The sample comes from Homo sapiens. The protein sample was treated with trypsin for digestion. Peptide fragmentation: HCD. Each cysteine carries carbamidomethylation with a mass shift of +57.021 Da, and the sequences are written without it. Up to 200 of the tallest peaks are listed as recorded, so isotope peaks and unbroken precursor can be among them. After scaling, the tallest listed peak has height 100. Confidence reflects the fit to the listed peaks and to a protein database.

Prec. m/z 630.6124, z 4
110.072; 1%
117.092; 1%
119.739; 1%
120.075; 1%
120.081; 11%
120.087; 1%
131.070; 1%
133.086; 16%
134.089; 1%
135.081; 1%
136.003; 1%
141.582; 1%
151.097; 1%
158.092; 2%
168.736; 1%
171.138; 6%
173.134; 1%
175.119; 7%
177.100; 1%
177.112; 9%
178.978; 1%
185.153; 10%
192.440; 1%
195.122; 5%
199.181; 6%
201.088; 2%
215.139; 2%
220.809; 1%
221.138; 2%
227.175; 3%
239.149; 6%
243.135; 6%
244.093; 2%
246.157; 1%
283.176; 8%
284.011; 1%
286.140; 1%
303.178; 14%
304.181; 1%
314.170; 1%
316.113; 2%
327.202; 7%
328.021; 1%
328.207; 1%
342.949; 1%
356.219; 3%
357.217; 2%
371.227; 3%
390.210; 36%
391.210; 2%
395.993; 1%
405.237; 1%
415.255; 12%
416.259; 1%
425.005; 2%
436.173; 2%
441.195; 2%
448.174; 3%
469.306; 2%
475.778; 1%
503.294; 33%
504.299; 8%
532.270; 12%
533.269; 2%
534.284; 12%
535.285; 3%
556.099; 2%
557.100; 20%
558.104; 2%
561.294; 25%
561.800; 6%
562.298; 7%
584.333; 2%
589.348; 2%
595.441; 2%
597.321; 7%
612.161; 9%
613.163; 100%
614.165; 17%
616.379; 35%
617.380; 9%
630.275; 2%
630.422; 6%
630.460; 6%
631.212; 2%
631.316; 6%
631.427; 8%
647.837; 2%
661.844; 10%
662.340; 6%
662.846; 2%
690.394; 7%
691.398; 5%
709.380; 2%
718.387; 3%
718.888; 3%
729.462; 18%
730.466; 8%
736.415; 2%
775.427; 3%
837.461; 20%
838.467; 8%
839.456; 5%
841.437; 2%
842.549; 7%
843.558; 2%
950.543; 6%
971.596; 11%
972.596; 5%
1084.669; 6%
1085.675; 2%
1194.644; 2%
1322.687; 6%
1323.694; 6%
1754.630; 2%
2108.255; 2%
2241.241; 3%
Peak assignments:
y1 175.119
y2 246.157
y3 303.178
y4 390.210
y5 503.294
y6 616.379
y7 729.462
y8 842.549
y9 971.596
y10 1084.669
b7 690.394
b8 837.461
b9 950.543
b9++ 475.778
b12++ 597.321
b13 1322.687
b13++ 661.844
b14++ 718.387
b16++ 839.456
y1-NH3 158.092
b14-H2O++ 709.380
internal-II-CO 199.181
internal-AE 201.088
internal-EI-CO 215.139
internal-II 227.175
internal-EI 243.135
internal-GDA 244.093
internal-LGD 286.140
internal-AEI 314.170
internal-DAE 316.113
internal-EII 356.219
internal-ILSG 371.227
internal-IIEL 469.306
internal-PLHVAA 589.348
Imm-H 110.072
Imm-F 120.081
y3 iso1 304.181
y4 iso1 391.210
y5 iso1 504.299
y6 iso1 617.380
b7 iso1 691.398
b14++ iso1 718.888
y7 iso1 730.466
b8 iso1 838.467
y8 iso1 843.558
y9 iso1 972.596
y10 iso1 1085.675
b13 iso1 1323.694
Candidate: TPLHVAAFLGDAEIIELLILSGAR 0.99
PTMs: none; Elemental formula: C116H191N29O33; Calculated mass: 2518.4159 Da; Precursor error: +1.8 ppm; Explained intensity: 47%; Bonds covered: 15 of 23; Protein: Serine/threonine-protein phosphatase 6 regulatory ankyrin repeat subunit B (ANKRD44, Q8N8A2); Protein positions: 43-66; Organism: Homo sapiens